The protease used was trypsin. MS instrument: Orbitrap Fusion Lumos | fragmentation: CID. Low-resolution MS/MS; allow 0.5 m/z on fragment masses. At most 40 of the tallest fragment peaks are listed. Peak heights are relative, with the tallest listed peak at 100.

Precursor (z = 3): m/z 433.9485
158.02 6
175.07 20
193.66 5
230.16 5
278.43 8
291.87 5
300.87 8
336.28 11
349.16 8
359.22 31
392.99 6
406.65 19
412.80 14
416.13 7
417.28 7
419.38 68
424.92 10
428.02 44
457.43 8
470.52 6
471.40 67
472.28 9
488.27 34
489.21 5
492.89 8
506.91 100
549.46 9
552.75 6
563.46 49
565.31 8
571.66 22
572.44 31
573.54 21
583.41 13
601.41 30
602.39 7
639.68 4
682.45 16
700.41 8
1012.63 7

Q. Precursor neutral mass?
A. (m/z − 1.00728) × 3 = 1298.824 Da.

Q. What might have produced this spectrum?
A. [+229.1629]-RITVLEALR
Assignment confidence: fairly high
Other candidates: [+229.1629]-LAERISLIR (very low)
Different peptides fit this precursor.

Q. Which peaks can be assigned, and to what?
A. y_1-NH3 158.02; y_1 175.07; b_1++ 193.66; b_3++ 300.87; y_3 359.22; b_5++ 406.65; precursor-H2O+++ 428.02; b_6++ or a_2 471.40; y_4 488.27; y_4 iso1 489.21; b_7++ 506.91; b_8++ 563.46; a_3 572.44; b_3-NH3 or y_5-H2O 583.41; y_5 601.41; y_5 iso1 602.39; y_6-H2O or b_4-NH3 682.45; y_6 700.41; b_7 1012.63

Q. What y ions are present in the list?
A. y1, y3, y4, y5 and y6.

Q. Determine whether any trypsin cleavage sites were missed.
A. The sequence shows 1: after R1.

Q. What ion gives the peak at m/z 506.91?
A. m/z: 506.91 | Ion: b_7++ | Description: the first 7 residues (RITVLEA), charge 2+